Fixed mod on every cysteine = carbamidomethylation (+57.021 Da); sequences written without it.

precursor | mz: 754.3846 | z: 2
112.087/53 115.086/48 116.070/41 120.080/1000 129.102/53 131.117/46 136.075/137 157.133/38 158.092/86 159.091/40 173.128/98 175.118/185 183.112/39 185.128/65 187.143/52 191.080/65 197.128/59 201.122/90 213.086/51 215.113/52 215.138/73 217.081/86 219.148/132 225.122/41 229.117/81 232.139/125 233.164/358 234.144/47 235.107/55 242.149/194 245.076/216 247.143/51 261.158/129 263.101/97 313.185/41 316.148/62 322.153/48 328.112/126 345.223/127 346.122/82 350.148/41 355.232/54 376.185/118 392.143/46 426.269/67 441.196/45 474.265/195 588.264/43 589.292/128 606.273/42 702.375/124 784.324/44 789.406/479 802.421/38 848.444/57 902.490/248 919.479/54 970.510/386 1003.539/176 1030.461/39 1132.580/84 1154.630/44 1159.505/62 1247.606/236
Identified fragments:
112.087 imm. R-NH3
120.080 imm. F
158.092 y1-NH3
173.128 int. LS-CO
175.118 y1
183.112 int. LS-H2O
187.143 int. TL-CO
197.128 int. TL-H2O
201.122 int. LS
215.113 y2-NH3
215.138 int. TL
217.081 int. DE-CO
229.117 int. LD
232.139 y2
233.164 a2
235.107 int. FD-CO
245.076 int. DE
261.158 b2
263.101 int. FD
316.148 int. SLD
328.112 int. DET-H2O
345.223 y3
346.122 int. DET
376.185 b3
392.143 int. FDE
474.265 y4
588.264 b5-H2O
589.292 y5
606.273 b5
702.375 y6
789.406 y7
902.490 y8
919.479 b8
1003.539 y9
1132.580 y10
1247.606 y11
Putative peptide: LFDETLSLDEIGR
Conf.: 99%
Competing matches: none in contention
Modifications: none
Monoisotopic mass: 1506.7566 Da
Explained intensity: 72%
Bonds covered: 11 of 12
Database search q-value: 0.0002
Observed mass: 1506.755 Da
Stretches of unproven order: L1-F2

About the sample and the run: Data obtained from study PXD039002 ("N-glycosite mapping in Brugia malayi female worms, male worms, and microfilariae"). The sample derives from Brugia malayi. Recorded for this sample: material: microfilariae; time: microfilariae; treatment: PNGase F deglycosylation in 18O water; extract: total tryptic peptides (no enrichment). The peptides come from proteins digested with trypsin. Acquisition details: instrument Q Exactive, fragmentation HCD.